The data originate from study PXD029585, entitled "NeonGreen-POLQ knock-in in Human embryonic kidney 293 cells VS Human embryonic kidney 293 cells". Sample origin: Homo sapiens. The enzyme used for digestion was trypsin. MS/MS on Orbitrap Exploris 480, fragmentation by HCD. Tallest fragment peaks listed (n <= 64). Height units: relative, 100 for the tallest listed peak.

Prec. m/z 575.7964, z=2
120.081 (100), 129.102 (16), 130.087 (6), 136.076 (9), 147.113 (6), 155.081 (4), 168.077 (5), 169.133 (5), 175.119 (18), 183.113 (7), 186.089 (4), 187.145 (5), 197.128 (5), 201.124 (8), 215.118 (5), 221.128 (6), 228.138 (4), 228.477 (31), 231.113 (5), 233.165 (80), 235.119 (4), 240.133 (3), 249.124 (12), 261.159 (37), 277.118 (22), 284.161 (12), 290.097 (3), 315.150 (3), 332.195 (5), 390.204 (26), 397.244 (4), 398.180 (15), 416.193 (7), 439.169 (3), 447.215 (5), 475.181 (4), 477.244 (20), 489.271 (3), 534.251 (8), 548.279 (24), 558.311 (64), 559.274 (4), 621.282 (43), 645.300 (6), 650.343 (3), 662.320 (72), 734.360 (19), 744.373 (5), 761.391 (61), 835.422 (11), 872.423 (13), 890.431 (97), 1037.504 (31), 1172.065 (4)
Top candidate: IFEVNASSQR, probability 99%
Mods: none
Formula: C49H79N15O17
Calculated monoisotopic mass: 1149.5778 Da
Matched intensity: 64%
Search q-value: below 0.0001
Source protein: ATPase family AAA domain-containing protein 5 (ATAD5, Q96QE3)
Fragment matches:
120.081	immonium F
890.431	y8
233.165	a2
662.320	y6
761.391	b7
261.159	b2
1037.504	y9
390.204	b3
548.279	y5
277.118	internal FE
477.244	y4
175.119	y1
872.423	y8-H2O
249.124	internal FE-CO
645.300	y6-NH3
744.373	y7-NH3
186.089	internal NA
489.271	b4